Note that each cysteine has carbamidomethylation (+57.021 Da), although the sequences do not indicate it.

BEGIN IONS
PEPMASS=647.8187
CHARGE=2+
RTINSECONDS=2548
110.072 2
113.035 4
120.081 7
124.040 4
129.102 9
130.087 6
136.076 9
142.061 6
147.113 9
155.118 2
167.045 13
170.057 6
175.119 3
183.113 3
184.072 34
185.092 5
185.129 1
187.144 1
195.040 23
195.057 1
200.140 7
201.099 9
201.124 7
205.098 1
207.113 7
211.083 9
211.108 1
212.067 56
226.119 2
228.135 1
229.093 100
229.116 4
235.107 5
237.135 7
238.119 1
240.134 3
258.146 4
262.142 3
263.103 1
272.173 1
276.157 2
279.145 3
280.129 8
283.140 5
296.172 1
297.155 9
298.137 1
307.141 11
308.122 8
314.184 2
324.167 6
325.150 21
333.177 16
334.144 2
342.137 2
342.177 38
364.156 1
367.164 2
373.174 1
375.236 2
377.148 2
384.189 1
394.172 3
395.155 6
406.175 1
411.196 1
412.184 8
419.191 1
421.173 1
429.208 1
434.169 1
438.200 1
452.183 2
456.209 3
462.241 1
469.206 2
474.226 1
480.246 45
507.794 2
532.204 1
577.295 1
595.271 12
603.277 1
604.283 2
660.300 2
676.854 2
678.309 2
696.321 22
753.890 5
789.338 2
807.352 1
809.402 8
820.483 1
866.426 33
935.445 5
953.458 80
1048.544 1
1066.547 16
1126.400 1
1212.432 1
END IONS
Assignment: NNISGLTDFGEK, very strong, 99%
Formula: C55H87N15O21
Error: +2.1 ppm
Intensity explained: 69%
Precursor neutral mass: 1293.623 Da
Order not shown by the fragments: none
Interpreted peaks:
147.11: y1+
276.16: y2+
333.18: y3+
480.25: y4+
595.27: y5+
696.32: y6+
809.40: y7+
866.43: y8+
953.46: y9+
1066.55: y10+
229.09: b2+
342.18: b3+
429.21: b4+
129.10: y1-H2O+
130.09: y1-NH3+
258.15: y2-H2O+
678.31: y6-H2O+
935.45: y9-H2O+
211.08: b2-H2O+
212.07: b2-NH3+
324.17: b3-H2O+
325.15: b3-NH3+
411.20: b4-H2O+
412.18: b4-NH3+
469.21: b5-NH3+
201.10: a2+
314.18: a3+
183.11: int IS-H2O
200.14: int NI-CO
201.12: int IS
205.10: int FG
228.14: int NI
235.11: int DF-CO
263.10: int DF
421.17: int TDFG
120.08: Imm-F

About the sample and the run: The sample originates from Homo sapiens. Which fragmentation method? HCD.